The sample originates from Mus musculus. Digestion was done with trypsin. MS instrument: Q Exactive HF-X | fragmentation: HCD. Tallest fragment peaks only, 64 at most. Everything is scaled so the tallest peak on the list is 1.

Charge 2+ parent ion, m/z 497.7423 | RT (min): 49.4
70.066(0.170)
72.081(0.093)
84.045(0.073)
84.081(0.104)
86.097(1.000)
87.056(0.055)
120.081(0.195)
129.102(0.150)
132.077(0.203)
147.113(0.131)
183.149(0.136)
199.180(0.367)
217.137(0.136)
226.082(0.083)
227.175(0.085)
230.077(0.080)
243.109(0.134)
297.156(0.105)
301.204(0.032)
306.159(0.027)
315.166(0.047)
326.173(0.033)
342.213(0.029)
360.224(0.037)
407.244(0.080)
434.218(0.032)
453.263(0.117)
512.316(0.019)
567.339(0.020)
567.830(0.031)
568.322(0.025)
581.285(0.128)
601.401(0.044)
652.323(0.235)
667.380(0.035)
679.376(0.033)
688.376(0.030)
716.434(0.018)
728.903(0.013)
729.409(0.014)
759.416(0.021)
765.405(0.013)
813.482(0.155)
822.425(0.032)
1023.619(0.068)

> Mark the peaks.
{"y2 +MR": 306.159, "y3 +Q": 434.218, "y4 +F": 581.285, "y5 +A": 652.323, "y6 +L": 765.405, "y7 +G": 822.425, "b3 +GDG": 230.077, "immonium Q-NH3": 84.045, "immonium L/I": 86.097, "immonium F": 120.081}

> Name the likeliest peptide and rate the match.
GDGLAFQMR
P(correct): 99%

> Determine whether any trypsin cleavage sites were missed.
No.

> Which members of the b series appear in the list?
b3.

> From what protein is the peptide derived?
ADP-ribosylation factor-like protein 6-interacting protein 4 (Arl6ip4, Q9JM93), residues 216 to 224.